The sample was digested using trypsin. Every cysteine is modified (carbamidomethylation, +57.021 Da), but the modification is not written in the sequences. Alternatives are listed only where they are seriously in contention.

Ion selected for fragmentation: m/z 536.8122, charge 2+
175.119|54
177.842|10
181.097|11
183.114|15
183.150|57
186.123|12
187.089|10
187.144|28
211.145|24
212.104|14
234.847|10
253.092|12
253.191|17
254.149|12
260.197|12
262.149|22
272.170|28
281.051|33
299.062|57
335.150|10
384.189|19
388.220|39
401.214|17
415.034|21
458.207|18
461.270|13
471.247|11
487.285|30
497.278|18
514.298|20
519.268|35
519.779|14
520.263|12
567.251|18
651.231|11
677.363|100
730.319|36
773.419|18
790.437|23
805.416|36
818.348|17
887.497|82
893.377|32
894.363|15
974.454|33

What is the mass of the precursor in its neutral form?
The m/z less the proton mass (1.00728), all multiplied by 2, is 1071.610 Da.

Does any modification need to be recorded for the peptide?
Modifications to report: none.

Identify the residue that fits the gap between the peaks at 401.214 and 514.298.
The gap comes to 113.084. The residue that fits is leucine or isoleucine (L/I), residue mass 113.084.

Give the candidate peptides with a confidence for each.
1. GKPIYIPER | firm, 99%

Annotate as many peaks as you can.
- y(1), 175.119
- b(2), 186.123
- y(3)-NH3, 384.189
- y(3), 401.214
- y(4), 514.298
- y(5), 677.363
- y(6)-NH3, 773.419
- y(6), 790.437
- y(7), 887.497

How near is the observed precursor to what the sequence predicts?
theoretical_mz=536.8111; error=+2.0 ppm.

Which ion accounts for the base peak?
The identity of the m/z 677.363 peak is y(5): the last 5 residues (YIPER), charge 1+.

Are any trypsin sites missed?
No, none.